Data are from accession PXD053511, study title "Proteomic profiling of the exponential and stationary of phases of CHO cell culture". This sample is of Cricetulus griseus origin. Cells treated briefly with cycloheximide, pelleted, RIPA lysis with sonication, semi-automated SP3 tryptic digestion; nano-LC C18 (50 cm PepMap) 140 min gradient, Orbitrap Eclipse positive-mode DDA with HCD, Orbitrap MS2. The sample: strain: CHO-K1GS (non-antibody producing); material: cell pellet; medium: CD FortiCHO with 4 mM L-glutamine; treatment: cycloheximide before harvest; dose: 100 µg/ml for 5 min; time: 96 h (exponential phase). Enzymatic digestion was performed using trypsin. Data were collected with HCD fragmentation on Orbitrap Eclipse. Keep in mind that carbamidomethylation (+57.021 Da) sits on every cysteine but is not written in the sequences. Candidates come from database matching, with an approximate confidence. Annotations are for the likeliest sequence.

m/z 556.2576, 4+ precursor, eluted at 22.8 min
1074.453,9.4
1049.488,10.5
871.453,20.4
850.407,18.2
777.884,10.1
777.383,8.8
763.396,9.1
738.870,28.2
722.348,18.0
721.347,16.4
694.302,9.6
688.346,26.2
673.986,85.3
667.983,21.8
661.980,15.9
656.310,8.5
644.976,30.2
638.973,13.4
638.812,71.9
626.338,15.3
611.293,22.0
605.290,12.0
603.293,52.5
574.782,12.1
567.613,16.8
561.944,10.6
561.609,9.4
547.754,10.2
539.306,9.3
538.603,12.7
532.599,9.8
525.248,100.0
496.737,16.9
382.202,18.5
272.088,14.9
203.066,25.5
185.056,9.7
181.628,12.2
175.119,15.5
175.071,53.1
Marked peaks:
- 175.12: y1+
- 539.31: y4+
- 626.34: y5+
- 763.40: y6+
- 382.20: y6++
- 496.74: y9++
- 1049.49: y10+
- 525.25: y10++
- 574.78: y11++
- 603.29: y12++
- 638.81: y13++
- 688.35: y14++
- 738.87: y15++
- 538.60: y16+++
- 567.61: y17+++
- 611.29: y18+++
- 644.98: y19+++
- 673.99: y20+++
- 203.07: b2+
- 1074.45: b11+
- 185.06: b2-H2O+
- 272.09: b3-H2O+
- 175.07: a2+
Call: DSSTMSHTVAGVGGGDHSHQVR
Certainty: near certain, 99%
Chemical formula: C88H140N32O34S; Monoisotopic mass: 2220.9930 Da; Share of listed intensity explained: 75%; Source protein: Protein kinase C (Prkci, A0A8C2LDE5); Residues: 6-27; Species: Cricetulus griseus; Stretches of unproven order: D1-S2, G14-D16, H19-V21